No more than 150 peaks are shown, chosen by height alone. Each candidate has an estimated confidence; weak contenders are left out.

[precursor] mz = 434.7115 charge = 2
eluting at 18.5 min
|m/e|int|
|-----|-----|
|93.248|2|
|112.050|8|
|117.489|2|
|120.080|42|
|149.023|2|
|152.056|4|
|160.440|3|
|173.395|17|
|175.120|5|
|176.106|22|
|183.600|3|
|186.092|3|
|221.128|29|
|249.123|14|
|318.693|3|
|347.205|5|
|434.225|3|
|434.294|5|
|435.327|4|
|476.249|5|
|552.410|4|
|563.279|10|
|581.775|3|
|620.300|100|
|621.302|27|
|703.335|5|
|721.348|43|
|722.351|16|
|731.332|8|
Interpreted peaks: 120.080 F immonium, 175.120 y(1), 221.128 a(2), 249.123 b(2), 347.205 y(3), 476.249 y(4), 563.279 y(5), 620.300 y(6), 621.302 y(6) iso1, 703.335 y(7)-H2O, 721.348 y(7), 722.351 y(7) iso1
Candidates, best first:
#1 FTGSETAR (99%)
Formula: C36H57N11O14
Precursor mass error: -0.2 ppm
Residues the ladder does not order: T6-A7

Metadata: Taxonomy: Ferrimicrobium acidiphilum DSM 19497. Conditions of this sample: run type: fraction series; strain: DSM 19497; material: cells; fraction: basic reverse phase fraction 02. The protease here was trypsin. Measured on Orbitrap Fusion (HCD).